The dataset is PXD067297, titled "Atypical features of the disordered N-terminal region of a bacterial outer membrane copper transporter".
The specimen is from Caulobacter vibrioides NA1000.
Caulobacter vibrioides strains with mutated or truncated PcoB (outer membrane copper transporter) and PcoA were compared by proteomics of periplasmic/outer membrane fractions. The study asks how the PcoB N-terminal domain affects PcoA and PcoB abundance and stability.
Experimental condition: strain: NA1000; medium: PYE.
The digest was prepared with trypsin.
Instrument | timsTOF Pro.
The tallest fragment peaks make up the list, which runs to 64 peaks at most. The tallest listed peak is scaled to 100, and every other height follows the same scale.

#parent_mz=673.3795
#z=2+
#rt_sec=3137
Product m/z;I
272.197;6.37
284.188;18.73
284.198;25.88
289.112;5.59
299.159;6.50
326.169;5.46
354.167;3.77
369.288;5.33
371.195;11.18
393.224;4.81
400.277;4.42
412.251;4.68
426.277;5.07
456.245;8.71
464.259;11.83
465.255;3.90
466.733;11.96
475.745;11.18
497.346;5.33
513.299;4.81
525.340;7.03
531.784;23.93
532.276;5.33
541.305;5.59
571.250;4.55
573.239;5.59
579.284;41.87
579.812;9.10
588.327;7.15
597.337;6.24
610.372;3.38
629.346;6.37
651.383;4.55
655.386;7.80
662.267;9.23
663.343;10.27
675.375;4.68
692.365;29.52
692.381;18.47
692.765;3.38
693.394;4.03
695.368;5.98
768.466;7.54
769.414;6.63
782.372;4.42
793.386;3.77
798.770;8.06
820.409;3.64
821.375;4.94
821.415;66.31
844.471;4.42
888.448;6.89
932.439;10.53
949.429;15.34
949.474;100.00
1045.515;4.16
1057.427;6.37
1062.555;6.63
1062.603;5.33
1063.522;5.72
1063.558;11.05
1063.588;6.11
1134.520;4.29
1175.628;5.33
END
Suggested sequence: VALLQEIDAFAR
Confidence: 99%
Mods: none | Molecular formula: C61H100N16O18 | Calculated mass: 1344.7402 Da | Error: +3.2 ppm | Matched intensity: 56% | From protein: Zn-dependent protease TldD (CCNA_03522, A0A0H3CDI5) | Observed mass: 1344.744 Da | Residues whose order the peaks leave open: V1-A2, F10-R12
Annotated peaks:
b3	284.198
int. LQE	371.195
y3	393.224
y4	464.259
y8-NH3 2+	466.733
a5	497.346
b5	525.340
y9 2+	531.784
y5	579.284
y10-NH3 2+	579.812
y10 2+	588.327
y6	692.365
y7	821.415
y8-NH3	932.439
y8	949.474
y9-NH3	1045.515
y9	1062.555
y10	1175.628